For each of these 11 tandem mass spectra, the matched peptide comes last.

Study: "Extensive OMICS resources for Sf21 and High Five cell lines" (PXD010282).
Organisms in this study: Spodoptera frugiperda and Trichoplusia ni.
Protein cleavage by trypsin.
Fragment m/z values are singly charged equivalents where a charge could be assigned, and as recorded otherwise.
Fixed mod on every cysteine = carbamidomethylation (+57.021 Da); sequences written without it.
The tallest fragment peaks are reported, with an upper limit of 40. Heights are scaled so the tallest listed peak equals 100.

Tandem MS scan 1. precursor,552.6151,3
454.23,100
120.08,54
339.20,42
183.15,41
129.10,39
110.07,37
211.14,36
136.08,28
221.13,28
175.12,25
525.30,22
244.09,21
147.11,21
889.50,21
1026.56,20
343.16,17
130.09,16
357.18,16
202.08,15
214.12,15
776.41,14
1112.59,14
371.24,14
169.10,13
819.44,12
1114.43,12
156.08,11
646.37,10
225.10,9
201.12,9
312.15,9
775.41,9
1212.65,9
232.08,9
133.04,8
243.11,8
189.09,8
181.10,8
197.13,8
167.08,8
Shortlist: {"VNACVSHLEQFPVR": 0.90}
Modifications: only the fixed ones | Formula: C72H114N22O21S | Theoretical neutral mass: 1654.8250 Da | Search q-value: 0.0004 | Measured neutral mass: 1654.823 Da | Residues the ladder does not order: V1-N2, A3-V5, S6-L8, Q10-F11, P12-V13
Interpreted peaks: y1 = 175.12, y3 = 371.24, y5 = 646.37, y6 = 775.41, y9 = 1112.59, b2 = 214.12, immonium H = 110.07, immonium F = 120.08, immonium C(cam) = 133.04

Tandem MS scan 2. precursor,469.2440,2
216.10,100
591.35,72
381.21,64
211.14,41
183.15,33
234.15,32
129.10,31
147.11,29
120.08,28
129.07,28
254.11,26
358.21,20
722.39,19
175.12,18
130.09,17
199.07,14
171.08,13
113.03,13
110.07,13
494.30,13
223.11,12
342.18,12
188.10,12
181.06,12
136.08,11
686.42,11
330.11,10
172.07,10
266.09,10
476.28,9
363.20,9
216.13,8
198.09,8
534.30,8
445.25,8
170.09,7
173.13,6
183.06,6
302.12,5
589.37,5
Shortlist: {"TNMPIFSK": 0.99}
Modifications: none | Formula: C42H68N10O12S | Theoretical neutral mass: 936.4739 Da | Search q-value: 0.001 | Measured neutral mass: 936.473 Da | Residues the ladder does not order: T1-N2
Interpreted peaks: y1 = 147.11, y2 = 234.15, y3 = 381.21, y4 = 494.30, y5 = 591.35, y6 = 722.39, b2 = 216.10, y1-18 = 129.10, y1-17 = 130.09, y2-18 = 216.13, y3-18 = 363.20, y4-18 = 476.28, b2-18 = 198.09, b2-17 = 199.07, b3-17 = 330.11, a2 = 188.10, internal-PI-28 = 183.15, internal-PI = 211.14, internal-MPI = 342.18, internal-PIF = 358.21, internal-PIFS = 445.25, immonium F = 120.08

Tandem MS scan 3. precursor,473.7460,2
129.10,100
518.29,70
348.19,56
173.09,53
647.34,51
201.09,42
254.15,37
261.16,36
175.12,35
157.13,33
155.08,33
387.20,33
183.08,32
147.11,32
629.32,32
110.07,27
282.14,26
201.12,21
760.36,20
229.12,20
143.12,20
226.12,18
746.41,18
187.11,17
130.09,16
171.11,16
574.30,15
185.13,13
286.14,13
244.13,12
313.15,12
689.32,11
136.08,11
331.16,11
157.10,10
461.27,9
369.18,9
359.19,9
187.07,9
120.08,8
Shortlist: {"EAVEGLSNK": 0.99}
Modifications: none | Formula: C39H67N11O16 | Theoretical neutral mass: 945.4767 Da | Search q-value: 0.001 | Measured neutral mass: 945.477 Da | Residues the ladder does not order: E1-A2
Interpreted peaks: y1 = 147.11, y2 = 261.16, y3 = 348.19, y4 = 461.27, y5 = 518.29, y6 = 647.34, y7 = 746.41, b2 = 201.09, y1-18 = 129.10, y1-17 = 130.09, y2-17 = 244.13, y3-17 = 331.16, y6-18 = 629.32, b2-18 = 183.08, b3-18 = 282.14, a2 = 173.09, internal-AV-28 = 143.12, internal-AV = 171.11, internal-EG = 187.07, internal-LS = 201.12, internal-VE = 229.12, internal-VEG = 286.14

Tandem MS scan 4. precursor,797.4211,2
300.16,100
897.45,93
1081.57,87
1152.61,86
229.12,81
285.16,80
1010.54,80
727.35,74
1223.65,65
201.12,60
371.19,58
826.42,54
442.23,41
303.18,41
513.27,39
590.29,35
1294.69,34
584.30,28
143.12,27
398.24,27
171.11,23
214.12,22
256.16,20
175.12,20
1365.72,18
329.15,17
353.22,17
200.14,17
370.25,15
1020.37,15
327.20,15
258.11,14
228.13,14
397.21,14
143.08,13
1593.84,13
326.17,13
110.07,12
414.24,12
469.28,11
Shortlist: {"DLAAAAALAVHSAEQR": 0.99}
Modifications: none | Formula: C67H112N22O23 | Theoretical neutral mass: 1592.8271 Da | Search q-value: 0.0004 | Measured neutral mass: 1592.828 Da | Residues the ladder does not order: D1-L2, S12-E14
Interpreted peaks: y1 = 175.12, y2 = 303.18, y5 = 590.29, y6 = 727.35, y7 = 826.42, y8 = 897.45, y9 = 1010.54, y10 = 1081.57, y11 = 1152.61, y12 = 1223.65, y13 = 1294.69, y14 = 1365.72, b2 = 229.12, b3 = 300.16, b4 = 371.19, b5 = 442.23, b6 = 513.27, b7 = 584.30, a2 = 201.12, a5 = 414.24, prec = 1593.84, internal-AA = 143.08, internal-AV-28 = 143.12, internal-AV = 171.11, internal-AAA = 214.12, internal-EQ = 258.11, internal-AAAA = 285.16, internal-LAAA = 327.20, internal-AEQ = 329.15, immonium H = 110.07

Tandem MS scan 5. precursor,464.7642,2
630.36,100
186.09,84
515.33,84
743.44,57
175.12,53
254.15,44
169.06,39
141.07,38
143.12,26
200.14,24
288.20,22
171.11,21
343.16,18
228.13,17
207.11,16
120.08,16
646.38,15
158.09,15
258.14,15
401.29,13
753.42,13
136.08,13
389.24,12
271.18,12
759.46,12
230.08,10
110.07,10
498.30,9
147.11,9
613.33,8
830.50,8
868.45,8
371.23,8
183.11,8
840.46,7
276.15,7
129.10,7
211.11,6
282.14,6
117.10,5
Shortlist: {"ANIDNLLR": 0.99}
Modifications: none | Formula: C39H69N13O13 | Theoretical neutral mass: 927.5138 Da | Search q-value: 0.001 | Measured neutral mass: 927.514 Da | Residues the ladder does not order: A1-N2
Interpreted peaks: y1 = 175.12, y2 = 288.20, y3 = 401.29, y4 = 515.33, y5 = 630.36, y6 = 743.44, b2 = 186.09, y4-17 = 498.30, y5-17 = 613.33, y7-17 = 840.46, b2-17 = 169.06, b3-17 = 282.14, a2 = 158.09, a3 = 271.18, internal-NI-28 = 200.14, internal-NI = 228.13, internal-DN = 230.08, internal-NID = 343.16

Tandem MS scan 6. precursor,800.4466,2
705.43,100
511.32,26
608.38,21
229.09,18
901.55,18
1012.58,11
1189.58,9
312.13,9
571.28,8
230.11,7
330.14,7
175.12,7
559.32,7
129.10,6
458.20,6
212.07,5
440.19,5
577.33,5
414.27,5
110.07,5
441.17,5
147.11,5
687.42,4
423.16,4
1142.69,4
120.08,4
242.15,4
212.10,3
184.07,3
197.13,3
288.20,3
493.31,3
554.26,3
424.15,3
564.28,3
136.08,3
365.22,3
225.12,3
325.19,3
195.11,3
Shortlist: {"NNTQLQPVPPPPAVK": 0.99}
Modifications: none | Formula: C72H118N20O21 | Theoretical neutral mass: 1598.8780 Da | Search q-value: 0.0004 | Measured neutral mass: 1598.879 Da | Residues the ladder does not order: P7-V8, P12-V14
Interpreted peaks: y1 = 147.11, y4 = 414.27, y5 = 511.32, y6 = 608.38, y7 = 705.43, y9 = 901.55, y11 = 1142.69, b2 = 229.09, b3 = 330.14, b4 = 458.20, b5 = 571.28, y1-18 = 129.10, y10-17 = 1012.58, b2-17 = 212.07, b3-18 = 312.13, b4-18 = 440.19, b4-17 = 441.17, b5-17 = 554.26, internal-PP = 195.11, internal-PV = 197.13, internal-TQ-18 = 212.10, internal-TQ = 230.11, internal-QL = 242.15, internal-QPV = 325.19, internal-PPAV = 365.22, internal-PPPPAV = 559.32

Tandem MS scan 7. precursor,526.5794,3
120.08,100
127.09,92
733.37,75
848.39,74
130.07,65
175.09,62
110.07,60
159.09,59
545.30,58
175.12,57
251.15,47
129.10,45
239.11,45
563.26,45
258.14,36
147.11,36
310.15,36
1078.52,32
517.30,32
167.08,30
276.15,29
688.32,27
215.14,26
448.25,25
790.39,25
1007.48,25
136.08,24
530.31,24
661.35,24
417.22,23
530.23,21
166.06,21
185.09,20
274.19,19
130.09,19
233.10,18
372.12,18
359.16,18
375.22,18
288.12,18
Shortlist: {"THAYGWESEAAVEK": 0.99}
Modifications: none | Formula: C70H100N18O24 | Theoretical neutral mass: 1576.7158 Da | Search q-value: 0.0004 | Measured neutral mass: 1576.716 Da | Residues the ladder does not order: T1-H2, Y4-G5, W6-E7, S8-E9
Interpreted peaks: y1 = 147.11, y2 = 276.15, y3 = 375.22, y5 = 517.30, y7 = 733.37, b2 = 239.11, b3 = 310.15, b5 = 530.23, y1-18 = 129.10, y1-17 = 130.09, y2-18 = 258.14, internal-SEA = 288.12, internal-SEAA = 359.16, immonium H = 110.07, immonium Y = 136.08, immonium W = 159.09

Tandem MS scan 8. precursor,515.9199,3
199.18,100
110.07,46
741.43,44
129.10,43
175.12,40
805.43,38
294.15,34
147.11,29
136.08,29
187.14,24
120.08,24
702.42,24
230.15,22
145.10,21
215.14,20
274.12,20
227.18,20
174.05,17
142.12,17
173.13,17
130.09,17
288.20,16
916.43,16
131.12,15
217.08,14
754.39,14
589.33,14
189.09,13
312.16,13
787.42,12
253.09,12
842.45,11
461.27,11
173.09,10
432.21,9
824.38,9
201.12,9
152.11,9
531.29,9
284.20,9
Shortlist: {"LTVDHELELSDM[Oxidation]K": 0.90}
Modifications: oxidation on M12 | Formula: C65H108N16O25S | Theoretical neutral mass: 1544.7392 Da | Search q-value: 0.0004 | Measured neutral mass: 1544.738 Da | Residues the ladder does not order: L1-T2, V3-D11
Interpreted peaks: y1 = 147.11, y2 = 294.15, b2 = 215.14, y1-18 = 129.10, y1-17 = 130.09, y2-64 = 230.15, y4-64 = 432.21, y7-64 = 787.42, a2 = 187.14, immonium H = 110.07

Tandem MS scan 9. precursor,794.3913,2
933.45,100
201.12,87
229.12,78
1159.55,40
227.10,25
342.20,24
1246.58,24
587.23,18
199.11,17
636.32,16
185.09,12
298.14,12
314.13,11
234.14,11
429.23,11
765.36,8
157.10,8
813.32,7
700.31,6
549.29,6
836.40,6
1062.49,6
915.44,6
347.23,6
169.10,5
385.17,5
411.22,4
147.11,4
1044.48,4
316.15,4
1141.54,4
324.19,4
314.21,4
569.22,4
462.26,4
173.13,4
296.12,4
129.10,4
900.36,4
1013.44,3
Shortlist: {"DLISPEPAESSDISK": 0.99}
Modifications: none | Formula: C67H110N16O28 | Theoretical neutral mass: 1586.7675 Da | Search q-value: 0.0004 | Measured neutral mass: 1586.768 Da | Residues the ladder does not order: D1-L2
Interpreted peaks: y1 = 147.11, y2 = 234.14, y3 = 347.23, y4 = 462.26, y5 = 549.29, y6 = 636.32, y7 = 765.36, y8 = 836.40, y9 = 933.45, y10 = 1062.49, y11 = 1159.55, y12 = 1246.58, b2 = 229.12, b3 = 342.20, b4 = 429.23, y1-18 = 129.10, y9-18 = 915.44, y10-18 = 1044.48, y11-18 = 1141.54, b3-18 = 324.19, b4-18 = 411.22, a2 = 201.12, a3 = 314.21, internal-SP-28 = 157.10, internal-PA = 169.10, internal-SP = 185.09, internal-PE-28 = 199.11, internal-PE = 227.10, internal-SPE-18 = 296.12, internal-EPA = 298.14, internal-SPE = 314.13, internal-SDI = 316.15, internal-PAES = 385.17, internal-PAESSD = 587.23

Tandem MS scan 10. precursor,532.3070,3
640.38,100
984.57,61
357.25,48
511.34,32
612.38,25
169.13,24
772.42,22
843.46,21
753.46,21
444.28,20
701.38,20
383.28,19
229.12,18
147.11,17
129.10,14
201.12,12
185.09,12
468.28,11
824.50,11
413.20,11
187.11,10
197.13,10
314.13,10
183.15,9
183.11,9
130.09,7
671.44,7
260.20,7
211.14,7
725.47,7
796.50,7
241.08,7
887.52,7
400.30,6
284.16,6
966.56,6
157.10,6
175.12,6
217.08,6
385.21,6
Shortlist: {"LDVSPVPTDVKPSLK": 0.99}
Modifications: none | Formula: C72H123N17O23 | Theoretical neutral mass: 1593.8978 Da | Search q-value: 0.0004 | Measured neutral mass: 1593.899 Da | Residues the ladder does not order: L1-D2, V3-V6, T8-D9, V10-K11, P12-S13
Interpreted peaks: y1 = 147.11, y2 = 260.20, y4 = 444.28, y6 = 671.44, y8 = 887.52, y9 = 984.57, b2 = 229.12, y1-18 = 129.10, y1-17 = 130.09, y9-18 = 966.56, a2 = 201.12, internal-VSP = 284.16, internal-PTD = 314.13, internal-VPTD = 413.20

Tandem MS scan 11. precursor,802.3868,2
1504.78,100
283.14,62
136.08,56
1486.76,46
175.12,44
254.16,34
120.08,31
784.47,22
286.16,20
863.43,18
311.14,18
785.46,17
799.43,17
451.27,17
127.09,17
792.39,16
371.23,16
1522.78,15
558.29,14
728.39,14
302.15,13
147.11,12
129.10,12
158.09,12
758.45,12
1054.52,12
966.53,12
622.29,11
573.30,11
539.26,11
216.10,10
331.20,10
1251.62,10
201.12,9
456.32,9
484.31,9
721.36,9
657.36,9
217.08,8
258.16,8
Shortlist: {"YFTDTLAAVM[Oxidation]EQAK": 0.90}
Modifications: oxidation on M10 | Formula: C71H110N16O24S | Theoretical neutral mass: 1602.7600 Da | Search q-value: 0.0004 | Measured neutral mass: 1602.759 Da | Residues the ladder does not order: Y1-F2, T3-L6, M10-A13
Interpreted peaks: y1 = 147.11, y5 = 622.29, y6 = 721.36, y7 = 792.39, y8 = 863.43, b2 = 311.14, y1-18 = 129.10, y2-17 = 201.12, y5-64 = 558.29, y6-64 = 657.36, y7-64 = 728.39, y8-64 = 799.43, a2 = 283.14, immonium F = 120.08, immonium Y = 136.08